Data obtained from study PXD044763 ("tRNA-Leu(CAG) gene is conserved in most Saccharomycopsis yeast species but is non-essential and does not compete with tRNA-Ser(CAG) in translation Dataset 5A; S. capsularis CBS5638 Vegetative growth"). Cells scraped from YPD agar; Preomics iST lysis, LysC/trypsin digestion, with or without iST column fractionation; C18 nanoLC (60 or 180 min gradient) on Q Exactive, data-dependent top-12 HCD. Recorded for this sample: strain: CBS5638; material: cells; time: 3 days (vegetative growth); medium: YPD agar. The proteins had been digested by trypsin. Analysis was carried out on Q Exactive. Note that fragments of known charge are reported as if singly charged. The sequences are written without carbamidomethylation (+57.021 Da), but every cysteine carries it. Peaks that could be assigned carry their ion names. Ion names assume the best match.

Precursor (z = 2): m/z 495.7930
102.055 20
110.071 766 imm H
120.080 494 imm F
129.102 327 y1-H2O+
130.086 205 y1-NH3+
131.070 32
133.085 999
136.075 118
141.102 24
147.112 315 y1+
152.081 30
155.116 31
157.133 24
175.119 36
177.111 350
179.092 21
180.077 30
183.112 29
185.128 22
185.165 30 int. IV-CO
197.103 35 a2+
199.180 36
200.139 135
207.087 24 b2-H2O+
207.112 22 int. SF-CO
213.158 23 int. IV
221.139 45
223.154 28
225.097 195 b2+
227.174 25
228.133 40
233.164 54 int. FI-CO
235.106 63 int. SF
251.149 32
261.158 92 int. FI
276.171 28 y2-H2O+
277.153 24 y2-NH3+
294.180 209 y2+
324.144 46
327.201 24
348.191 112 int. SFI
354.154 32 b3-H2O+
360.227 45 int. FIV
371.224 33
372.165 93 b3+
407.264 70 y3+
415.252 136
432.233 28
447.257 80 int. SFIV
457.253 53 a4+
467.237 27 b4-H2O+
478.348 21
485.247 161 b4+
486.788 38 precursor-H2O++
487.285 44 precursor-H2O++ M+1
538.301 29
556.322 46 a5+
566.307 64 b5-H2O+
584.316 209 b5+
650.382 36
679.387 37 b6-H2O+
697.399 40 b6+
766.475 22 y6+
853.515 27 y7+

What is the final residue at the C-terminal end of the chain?
Lysine (K)

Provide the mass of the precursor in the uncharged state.
Mass (neutral) 989.571 Da, computed as (m/z − 1.00728) × 2.

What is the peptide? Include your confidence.
HSFIVIFK [0.99]

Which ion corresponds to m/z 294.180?
m/z 294.180 represents y2+, namely the last 2 residues (FK), charge 1+.

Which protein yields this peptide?
Farnesyl pyrophosphate synthase (DASC09_024660, A0AAV5QKC7, Saccharomycopsis crataegensis), residues 190 to 197.

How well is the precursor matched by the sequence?
A theoretical m/z of 495.7922 puts the error at +1.6 ppm.

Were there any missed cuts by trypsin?
No site was missed.